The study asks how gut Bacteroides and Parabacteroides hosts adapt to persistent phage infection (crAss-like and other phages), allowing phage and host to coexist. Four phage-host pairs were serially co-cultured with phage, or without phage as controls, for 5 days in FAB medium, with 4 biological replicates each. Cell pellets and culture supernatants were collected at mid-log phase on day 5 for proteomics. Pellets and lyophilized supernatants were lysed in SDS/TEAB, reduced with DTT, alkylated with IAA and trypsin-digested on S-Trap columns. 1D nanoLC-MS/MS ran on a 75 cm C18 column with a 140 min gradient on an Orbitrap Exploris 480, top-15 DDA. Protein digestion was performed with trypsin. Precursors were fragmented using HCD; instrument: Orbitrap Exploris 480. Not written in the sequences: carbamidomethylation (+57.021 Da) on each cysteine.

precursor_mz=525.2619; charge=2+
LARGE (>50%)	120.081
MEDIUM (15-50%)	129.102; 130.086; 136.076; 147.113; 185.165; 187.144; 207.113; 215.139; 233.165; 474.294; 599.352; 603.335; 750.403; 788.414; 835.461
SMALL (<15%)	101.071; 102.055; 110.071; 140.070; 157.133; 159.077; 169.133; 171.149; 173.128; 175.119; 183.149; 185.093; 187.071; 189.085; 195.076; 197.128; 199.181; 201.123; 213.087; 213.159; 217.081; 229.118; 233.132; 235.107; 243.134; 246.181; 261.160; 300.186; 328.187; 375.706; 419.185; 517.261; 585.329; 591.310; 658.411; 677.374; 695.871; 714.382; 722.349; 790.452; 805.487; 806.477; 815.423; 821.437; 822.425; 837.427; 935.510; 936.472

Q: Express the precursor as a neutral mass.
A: The m/z less the proton mass (1.00728), all multiplied by 2, is 1048.509 Da.

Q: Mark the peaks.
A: 147.113: y1+ +K, 246.181: y2+ +V, 474.294: y4+ +DL, 603.335: y5+ +E, 750.403: y6+ +F, 375.706: y6++, 837.427: y7+ +S, 213.087: b2+ +(pyro)-QT, 129.102: y1-H2O+, 130.086: y1-NH3+, 585.329: y5-H2O+, 195.076: b2-H2O+, 185.093: a2+, 328.187: int DLV, 101.071: Imm-Q, 102.055: Imm-E, 120.081: Imm-F

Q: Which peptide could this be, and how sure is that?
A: (pyro)-QTSFEDLVK - 99%

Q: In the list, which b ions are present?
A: b2.

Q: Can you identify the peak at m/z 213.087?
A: At m/z 213.087: b2+, corresponding to the first 2 residues (QT), charge 1+.

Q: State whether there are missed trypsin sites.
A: Count: 0.

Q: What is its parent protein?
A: GDP-mannose 4,6-dehydratase (gmd_1, A0A6N2RN04, Bacteroides intestinalis), residues 330 to 338; it is shared, with other genes numbering 1.